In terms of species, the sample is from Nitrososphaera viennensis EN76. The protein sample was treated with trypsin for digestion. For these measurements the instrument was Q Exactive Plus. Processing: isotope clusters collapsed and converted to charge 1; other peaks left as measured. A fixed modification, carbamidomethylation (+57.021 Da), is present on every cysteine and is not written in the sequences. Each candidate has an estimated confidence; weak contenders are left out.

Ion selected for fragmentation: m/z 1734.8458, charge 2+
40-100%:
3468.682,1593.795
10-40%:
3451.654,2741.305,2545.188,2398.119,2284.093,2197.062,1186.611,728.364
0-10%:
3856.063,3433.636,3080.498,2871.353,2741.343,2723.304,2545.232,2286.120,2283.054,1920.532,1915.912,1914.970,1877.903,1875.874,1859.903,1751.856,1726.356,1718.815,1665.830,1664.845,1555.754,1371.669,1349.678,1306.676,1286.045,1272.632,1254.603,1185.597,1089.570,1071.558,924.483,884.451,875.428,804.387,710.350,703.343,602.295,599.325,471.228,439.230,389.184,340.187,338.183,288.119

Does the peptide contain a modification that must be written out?
The answer is no.

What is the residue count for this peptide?
Residue count: 30.

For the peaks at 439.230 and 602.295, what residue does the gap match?
The step is 163.065; tyrosine (Y) has residue mass 163.063 and matches it.

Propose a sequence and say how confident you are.
* KEMPLEPVFNSPGQYSAPFYPTIATTYTYR 99%

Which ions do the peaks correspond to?
- y2 +YR, 338.183
- y3 +T, 439.230
- y4 +Y, 602.295
- y5 +T, 703.343
- y6 +T, 804.387
- y7 +A, 875.428
- y9 +TI, 1089.570
- y10 +P, 1186.611
- y11 +Y, 1349.678
- y13 +PF, 1593.795
- y14 +A, 1664.845
- y15 +S, 1751.856
- y19, 2197.062
- y20 +S, 2284.093
- y21 +N, 2398.119
- y22 +F, 2545.188
- y24 +PV, 2741.343
- y27 +PLE, 3080.498
- b3 +KEM, 389.184
- b5 +PL, 599.325
- b6 +E, 728.364
- b8 +PV, 924.483
- b9 +F, 1071.558
- b10 +N, 1185.597
- b11 +S, 1272.632
- b17, 1875.874
- b20 +PFY, 2283.054
- y24-H2O, 2723.304
- b6-H2O, 710.350
- b11-H2O, 1254.603
- prec-NH3++, 1726.356
- prec, 3468.682
- internal-PLE, 340.187
- internal-EMPL, 471.228

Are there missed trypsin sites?
1 missed: after K1.

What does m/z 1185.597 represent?
m/z 1185.597 is assigned as b10, that is, the first 10 residues (KEMPLEPVFN), charge 1+.